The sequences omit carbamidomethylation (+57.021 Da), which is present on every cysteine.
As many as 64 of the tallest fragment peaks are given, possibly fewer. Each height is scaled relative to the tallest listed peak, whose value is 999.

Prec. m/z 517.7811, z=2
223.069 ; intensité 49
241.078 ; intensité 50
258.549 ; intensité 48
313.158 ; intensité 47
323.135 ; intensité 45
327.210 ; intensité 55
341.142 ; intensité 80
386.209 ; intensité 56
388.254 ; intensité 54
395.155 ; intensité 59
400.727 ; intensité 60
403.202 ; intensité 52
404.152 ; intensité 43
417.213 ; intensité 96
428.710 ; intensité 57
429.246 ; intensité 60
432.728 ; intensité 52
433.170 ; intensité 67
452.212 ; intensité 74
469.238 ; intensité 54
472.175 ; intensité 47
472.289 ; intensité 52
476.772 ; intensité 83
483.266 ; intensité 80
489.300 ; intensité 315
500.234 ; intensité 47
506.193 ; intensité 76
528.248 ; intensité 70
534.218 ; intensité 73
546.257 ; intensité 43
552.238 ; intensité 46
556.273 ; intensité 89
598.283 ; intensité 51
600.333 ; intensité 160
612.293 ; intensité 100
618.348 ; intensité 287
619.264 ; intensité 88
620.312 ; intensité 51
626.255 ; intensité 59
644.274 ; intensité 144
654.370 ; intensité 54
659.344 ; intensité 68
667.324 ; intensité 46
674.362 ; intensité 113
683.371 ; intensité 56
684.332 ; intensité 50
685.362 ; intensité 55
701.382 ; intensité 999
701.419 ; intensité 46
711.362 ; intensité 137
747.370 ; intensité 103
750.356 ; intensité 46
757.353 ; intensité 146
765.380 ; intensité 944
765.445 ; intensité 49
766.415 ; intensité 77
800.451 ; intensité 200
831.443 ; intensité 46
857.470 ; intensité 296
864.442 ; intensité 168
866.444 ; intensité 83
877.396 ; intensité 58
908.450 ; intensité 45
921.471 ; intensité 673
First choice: LGVM[+15.9949]ETQLK - 99%
Formula: C44H79N11O15S
Theoretical neutral mass: 1033.5478 Da
Error: -0.1 ppm
Matched intensity: 64%
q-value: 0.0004
Observed mass: 1033.548 Da
Order not fixed by the main ion series: Q7-K9
Peak annotations: 388.254 [y3], 489.300 [y4], 618.348 [y5], 765.380 [y6], 864.442 [y7], 432.728 [y7^2+], 921.471 [y8], 417.213 [b4], 546.257 [b5], 600.333 [y5-H2O], 701.382 [y6-CH4SO], 747.370 [y6-H2O], 800.451 [y7-CH4SO], 400.727 [y7-CH4SO^2+], 857.470 [y8-CH4SO], 528.248 [b5-H2O], 711.362 [b7-CH4SO], 757.353 [b7-H2O], 433.170 [internal GVM[+15.9949]E], 506.193 [internal M[+15.9949]ETQ]

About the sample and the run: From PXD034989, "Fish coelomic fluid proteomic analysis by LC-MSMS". The proteins had been digested by trypsin. Spectra from timsTOF Pro.